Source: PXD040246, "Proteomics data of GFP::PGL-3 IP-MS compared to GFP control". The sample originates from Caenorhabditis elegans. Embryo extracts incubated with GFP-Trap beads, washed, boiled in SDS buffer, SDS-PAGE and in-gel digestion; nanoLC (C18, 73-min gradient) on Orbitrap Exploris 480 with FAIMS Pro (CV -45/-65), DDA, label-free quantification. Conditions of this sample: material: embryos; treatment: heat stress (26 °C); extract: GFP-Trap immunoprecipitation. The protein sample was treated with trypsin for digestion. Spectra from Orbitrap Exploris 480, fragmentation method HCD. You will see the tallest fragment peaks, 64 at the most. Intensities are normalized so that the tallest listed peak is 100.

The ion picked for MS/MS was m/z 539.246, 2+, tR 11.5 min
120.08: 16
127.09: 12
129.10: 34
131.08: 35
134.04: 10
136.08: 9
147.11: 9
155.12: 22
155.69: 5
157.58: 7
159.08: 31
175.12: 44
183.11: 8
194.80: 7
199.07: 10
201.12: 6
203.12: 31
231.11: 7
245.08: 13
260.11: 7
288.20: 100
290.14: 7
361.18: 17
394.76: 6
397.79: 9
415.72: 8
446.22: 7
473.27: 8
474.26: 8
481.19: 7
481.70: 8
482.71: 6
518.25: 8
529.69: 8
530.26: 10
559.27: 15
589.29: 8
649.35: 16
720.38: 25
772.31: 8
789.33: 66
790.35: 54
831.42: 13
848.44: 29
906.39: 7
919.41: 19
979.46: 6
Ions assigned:
* 175.12 = y(1)
* 290.14 = y(2)
* 361.18 = y(3)
* 474.26 = y(4)
* 589.29 = y(5)
* 790.35 = y(7)
* 919.41 = y(8)
* 159.08 = b(2)
* 131.08 = a(2)
Plausible peptides:
1. SAESNDIADR 99%
Modified residues: none
Matched intensity: 28%
Cleavages seen: 7 of 9
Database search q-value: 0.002
Observed mass: 1076.477 Da